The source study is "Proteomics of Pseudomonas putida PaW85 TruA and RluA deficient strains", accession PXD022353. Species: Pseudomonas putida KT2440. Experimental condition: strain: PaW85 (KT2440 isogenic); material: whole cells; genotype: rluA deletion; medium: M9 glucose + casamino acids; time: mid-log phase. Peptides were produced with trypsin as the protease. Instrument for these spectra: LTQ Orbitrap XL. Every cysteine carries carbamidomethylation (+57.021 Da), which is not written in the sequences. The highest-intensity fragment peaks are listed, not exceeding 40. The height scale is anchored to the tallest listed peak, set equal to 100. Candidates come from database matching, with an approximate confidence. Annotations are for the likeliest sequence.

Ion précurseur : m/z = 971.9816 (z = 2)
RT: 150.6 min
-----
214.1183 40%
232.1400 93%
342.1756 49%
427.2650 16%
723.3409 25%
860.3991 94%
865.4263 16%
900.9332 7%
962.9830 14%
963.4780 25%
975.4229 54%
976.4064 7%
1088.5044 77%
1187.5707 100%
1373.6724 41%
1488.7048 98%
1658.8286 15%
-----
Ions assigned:
ion	m/z
y2 +GR	232.1400
y6	723.3409
y7 +H	860.3991
y8 +D	975.4229
y9 +L	1088.5044
y10 +V	1187.5707
y12 +SV	1373.6724
y13 +D	1488.7048
y16 2+ +AGI	865.4263
b3 +AAA	214.1183
b5 +AG	342.1756
parent-H2O 2+	962.9830
parent-NH3 2+	963.4780
Potential peptides: {"AAAAGIDSVVLDHTQFDGR": "confident"}
Formula: C83H131N25O29 | Organism: Pseudomonas putida | Residues the ladder does not order: A4-G5, S8-V9, T14-D17, G18-R19